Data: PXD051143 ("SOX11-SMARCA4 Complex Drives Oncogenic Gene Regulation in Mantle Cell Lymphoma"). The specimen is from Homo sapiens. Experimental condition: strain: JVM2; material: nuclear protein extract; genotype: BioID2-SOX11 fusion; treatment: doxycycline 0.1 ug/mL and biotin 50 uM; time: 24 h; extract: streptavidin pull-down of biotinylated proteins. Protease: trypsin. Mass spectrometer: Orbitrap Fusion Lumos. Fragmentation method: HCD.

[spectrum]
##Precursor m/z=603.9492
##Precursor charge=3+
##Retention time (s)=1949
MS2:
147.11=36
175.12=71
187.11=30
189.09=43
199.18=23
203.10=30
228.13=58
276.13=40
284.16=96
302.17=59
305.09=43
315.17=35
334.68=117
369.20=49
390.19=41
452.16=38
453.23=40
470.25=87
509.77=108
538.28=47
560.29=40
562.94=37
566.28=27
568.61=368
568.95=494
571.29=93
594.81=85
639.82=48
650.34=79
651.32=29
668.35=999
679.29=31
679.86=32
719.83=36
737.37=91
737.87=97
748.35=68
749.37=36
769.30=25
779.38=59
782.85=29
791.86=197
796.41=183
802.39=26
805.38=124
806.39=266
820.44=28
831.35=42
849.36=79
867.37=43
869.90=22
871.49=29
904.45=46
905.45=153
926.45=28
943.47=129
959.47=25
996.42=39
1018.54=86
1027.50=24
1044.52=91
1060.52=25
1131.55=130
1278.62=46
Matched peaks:
175.12: y1 +R
369.20: y3 +GH
470.25: y4 +T
571.29: y5 +T
668.35: y6 +P
334.68: y6++
796.41: y7 +Q
943.47: y8 +F
1044.52: y9 +T
1131.55: y10 +S
566.28: y10++
1278.62: y11 +F
639.82: y11++
719.83: y12++ +C(cam)
748.35: y13++ +G
791.86: y14++ +S
869.90: y16++ +GV
228.13: b3 +AGV
315.17: b4 +S
679.29: b7 +GC(cam)F
867.37: b9 +ST
650.34: y6-H2O
651.32: y6-NH3
779.38: y7-NH3
390.19: y7-NH3++
926.45: y8-NH3
1027.50: y9-NH3
782.85: y14-H2O++
849.36: b9-H2O
996.42: b10-H2O
187.11: internal VS
189.09: internal ST
203.10: internal TT
276.13: internal FQ
305.09: internal SGC(cam)
452.16: internal SGC(cam)F
Likeliest peptide: AGVSGC(cam)FSTFQPTTGHR
Conf.: confident, 99%
Not ruled out: nothing close
Modified residues: carbamidomethylation on C6
Formula: C77H116N24O25S
Calculated monoisotopic mass: 1808.8264 Da
Precursor error: -0.4 ppm
Share of listed intensity explained: 55%
Bond coverage: 14 of 16
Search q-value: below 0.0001
Organism: Homo sapiens
Observed mass: 1808.826 Da
Order not fixed by the main ion series: G2-V3, G15-H16